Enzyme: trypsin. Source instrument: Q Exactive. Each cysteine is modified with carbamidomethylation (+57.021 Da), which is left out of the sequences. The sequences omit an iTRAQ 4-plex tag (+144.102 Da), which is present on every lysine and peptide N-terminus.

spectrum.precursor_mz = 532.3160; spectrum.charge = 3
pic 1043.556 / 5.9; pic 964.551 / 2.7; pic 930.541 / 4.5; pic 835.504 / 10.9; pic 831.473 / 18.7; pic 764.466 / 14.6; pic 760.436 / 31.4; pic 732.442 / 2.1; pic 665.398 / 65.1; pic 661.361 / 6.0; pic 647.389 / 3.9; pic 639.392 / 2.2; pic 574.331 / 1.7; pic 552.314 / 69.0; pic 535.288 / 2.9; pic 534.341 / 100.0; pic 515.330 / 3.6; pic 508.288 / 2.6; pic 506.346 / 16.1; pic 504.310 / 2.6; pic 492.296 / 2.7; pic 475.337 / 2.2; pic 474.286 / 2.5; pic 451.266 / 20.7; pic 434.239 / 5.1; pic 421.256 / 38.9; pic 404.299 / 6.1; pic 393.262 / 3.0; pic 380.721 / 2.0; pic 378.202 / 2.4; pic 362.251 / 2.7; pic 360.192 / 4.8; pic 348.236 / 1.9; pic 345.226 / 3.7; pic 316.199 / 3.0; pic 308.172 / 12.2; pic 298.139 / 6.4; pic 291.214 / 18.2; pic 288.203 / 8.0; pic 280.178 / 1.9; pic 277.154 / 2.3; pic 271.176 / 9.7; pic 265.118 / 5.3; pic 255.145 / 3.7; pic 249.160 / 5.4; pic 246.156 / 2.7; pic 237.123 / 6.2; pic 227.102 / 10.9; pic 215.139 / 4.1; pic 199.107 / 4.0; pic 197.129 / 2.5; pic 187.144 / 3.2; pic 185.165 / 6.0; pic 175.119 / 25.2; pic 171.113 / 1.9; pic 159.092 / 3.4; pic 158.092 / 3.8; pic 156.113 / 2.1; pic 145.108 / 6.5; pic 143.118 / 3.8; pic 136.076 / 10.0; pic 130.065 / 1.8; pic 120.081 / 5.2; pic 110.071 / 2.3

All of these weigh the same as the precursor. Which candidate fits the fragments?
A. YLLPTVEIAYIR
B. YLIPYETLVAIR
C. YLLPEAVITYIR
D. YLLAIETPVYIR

The answer is YLLPEAVITYIR, option C. Matches among the b and y ions: 8 for A, 6 for B, 14 for C and 7 for D.

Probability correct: 99%
Assignments: 175.119 [y1]; 288.203 [y2]; 451.266 [y3]; 552.314 [y4]; 665.398 [y5]; 764.466 [y6]; 835.504 [y7]; 964.551 [y8]; 308.172 [b1]; 421.256 [b2]; 534.341 [b3]; 760.436 [b5]; 831.473 [b6]; 930.541 [b7]; 158.092 [y1-17]; 271.176 [y2-17]; 434.239 [y3-17]; 535.288 [y4-17]; 647.389 [y5-18]; 280.178 [a1]; 393.262 [a2]; 506.346 [a3]; 732.442 [a5]; 143.118 [int(AV-28)]; 171.113 [int(AV)]; 187.144 [int(IT-28)]; 197.129 [int(IT-18)]; 199.107 [int(PE-28)]; 215.139 [int(IT)]; 227.102 [int(PE)]; 237.123 [int(TY-28)]; 249.160 [int(YI-28)]; 265.118 [int(TY)]; 277.154 [int(YI)]; 298.139 [int(PEA)]; 360.192 [int(ITY-18)]; 378.202 [int(ITY)]; 136.076 [imm Y]; 145.108 [cleaved tag]